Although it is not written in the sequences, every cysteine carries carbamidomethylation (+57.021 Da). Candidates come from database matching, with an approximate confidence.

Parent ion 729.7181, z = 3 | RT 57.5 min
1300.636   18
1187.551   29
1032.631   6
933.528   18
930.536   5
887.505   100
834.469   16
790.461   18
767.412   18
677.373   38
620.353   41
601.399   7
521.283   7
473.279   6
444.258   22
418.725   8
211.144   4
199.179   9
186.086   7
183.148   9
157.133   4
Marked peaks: 473.279 y5, 677.373 y7 +GF, 790.461 y8 +L, 887.505 y9 +P, 444.258 y9(2+), 521.283 b5, 620.353 b6 +V, 767.412 b7 +F, 1187.551 b11, 1300.636 b12 +L, 418.725 b8-H2O(2+), 183.148 int LP-CO, 186.086 int QG, 211.144 int LP
Possible peptides:
  HQGVVVFSMSDLPLGFGLAGR: 0.90
PTMs: none | Formula: C99H155N27O27S | Precursor mass error: +0.8 ppm | Intensity explained: 83% | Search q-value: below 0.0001 | Protein: 60S ribosome subunit biogenesis protein NIP7 homolog (NEZAVI_LOCUS8533, A0A9P0HB48) | Protein positions: 128-148 | Species: Nezara viridula | Neutral mass: 2186.132 Da | Residues the ladder does not order: H1-V5, S8-D11, G15-F16, G17-R21

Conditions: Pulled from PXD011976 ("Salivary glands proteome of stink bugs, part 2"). The sample was sourced from Nezara viridula. Conditions of this sample: material: salivary glands; sex and stage: mature female; extract: soluble protein extract, trypsin digest. Digest: trypsin. Instrument | Q Exactive Plus.